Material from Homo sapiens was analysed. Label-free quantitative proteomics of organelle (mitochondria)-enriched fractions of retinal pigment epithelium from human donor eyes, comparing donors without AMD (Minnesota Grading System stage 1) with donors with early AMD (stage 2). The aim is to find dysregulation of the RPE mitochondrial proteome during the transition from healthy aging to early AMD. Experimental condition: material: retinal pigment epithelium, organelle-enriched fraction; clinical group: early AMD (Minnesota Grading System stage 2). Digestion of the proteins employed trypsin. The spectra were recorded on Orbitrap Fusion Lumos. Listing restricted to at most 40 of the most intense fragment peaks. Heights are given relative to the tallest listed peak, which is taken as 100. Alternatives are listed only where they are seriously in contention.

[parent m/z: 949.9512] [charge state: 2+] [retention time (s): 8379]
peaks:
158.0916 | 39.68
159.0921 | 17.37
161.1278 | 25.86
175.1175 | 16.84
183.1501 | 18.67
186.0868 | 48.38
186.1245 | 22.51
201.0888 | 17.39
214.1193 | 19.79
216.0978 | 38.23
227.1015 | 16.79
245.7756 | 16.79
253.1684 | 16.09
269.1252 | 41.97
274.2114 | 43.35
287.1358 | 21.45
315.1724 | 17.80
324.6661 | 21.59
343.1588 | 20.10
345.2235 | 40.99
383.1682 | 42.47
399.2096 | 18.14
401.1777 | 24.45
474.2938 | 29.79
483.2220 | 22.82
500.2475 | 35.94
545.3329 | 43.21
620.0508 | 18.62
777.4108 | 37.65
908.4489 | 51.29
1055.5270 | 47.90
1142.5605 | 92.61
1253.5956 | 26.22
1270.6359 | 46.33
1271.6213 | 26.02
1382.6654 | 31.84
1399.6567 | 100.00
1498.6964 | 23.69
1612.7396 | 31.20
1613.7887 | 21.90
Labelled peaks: -
Suggested sequence: unknown